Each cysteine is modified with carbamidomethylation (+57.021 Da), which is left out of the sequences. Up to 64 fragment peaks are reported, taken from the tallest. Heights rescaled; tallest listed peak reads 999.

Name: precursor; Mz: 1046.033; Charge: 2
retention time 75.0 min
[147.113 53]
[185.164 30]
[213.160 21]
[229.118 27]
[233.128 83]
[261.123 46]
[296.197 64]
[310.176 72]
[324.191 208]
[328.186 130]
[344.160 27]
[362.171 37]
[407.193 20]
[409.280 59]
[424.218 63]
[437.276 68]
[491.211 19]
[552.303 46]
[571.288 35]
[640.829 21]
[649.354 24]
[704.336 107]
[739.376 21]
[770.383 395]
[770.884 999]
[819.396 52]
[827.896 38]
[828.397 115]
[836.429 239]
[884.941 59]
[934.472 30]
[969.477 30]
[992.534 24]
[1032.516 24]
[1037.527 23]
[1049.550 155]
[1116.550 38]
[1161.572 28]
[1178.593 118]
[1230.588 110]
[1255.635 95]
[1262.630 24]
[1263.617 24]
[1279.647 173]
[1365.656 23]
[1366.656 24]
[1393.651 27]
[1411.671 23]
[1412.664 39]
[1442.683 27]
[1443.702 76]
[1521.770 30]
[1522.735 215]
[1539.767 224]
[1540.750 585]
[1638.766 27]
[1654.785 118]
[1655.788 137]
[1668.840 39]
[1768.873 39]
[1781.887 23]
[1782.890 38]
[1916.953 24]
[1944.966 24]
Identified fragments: y_1 = 147.113; IV-28 internal = 185.164; IV internal = 213.160; ID internal = 229.118; PY-28 internal = 233.128; PY internal = 261.123; a_3 = 296.197; y_2 = 310.176; b_3 = 324.191; VID internal = 328.186; PYT-18 internal = 344.160; PYT internal = 362.171; y_3-17 = 407.193; a_4 = 409.280; y_3 = 424.218; b_4 = 437.276; PYTE internal = 491.211; b_5 = 552.303; y_4 = 571.288; b_6 = 649.354; PYTEGR internal = 704.336; y_6 = 739.376; y_13(2+) = 770.383; y_7-17 = 819.396; y_14(2+) = 827.896; y_7 = 836.429; y_8 = 992.534; y_9-17 = 1032.516; y_9 = 1049.550; y_10-17 = 1161.572; y_10 = 1178.593; b_11 = 1255.635; y_11 = 1279.647; y_13-17 = 1522.735; y_13 = 1539.767; y_14 = 1654.785; y_14 13C = 1655.788; b_16 = 1781.887; b_16 13C = 1782.890
ID: [Gln->pyro-Glu]-QIVIDPYTEGRPPAFNYK, probability 0.99
Modifications: cyclisation to pyroglutamate on the N-terminus; Formula: C98H143N23O28; Explained intensity: 57%; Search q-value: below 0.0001; Protein's organism: Sordaria macrospora; Measured neutral mass: 2090.051 Da

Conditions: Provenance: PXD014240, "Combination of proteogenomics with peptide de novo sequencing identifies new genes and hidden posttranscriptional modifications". The material is from Sordaria macrospora. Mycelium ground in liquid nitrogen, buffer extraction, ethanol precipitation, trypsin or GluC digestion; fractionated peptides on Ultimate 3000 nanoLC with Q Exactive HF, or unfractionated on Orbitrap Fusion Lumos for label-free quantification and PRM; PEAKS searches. The digesting enzyme was trypsin.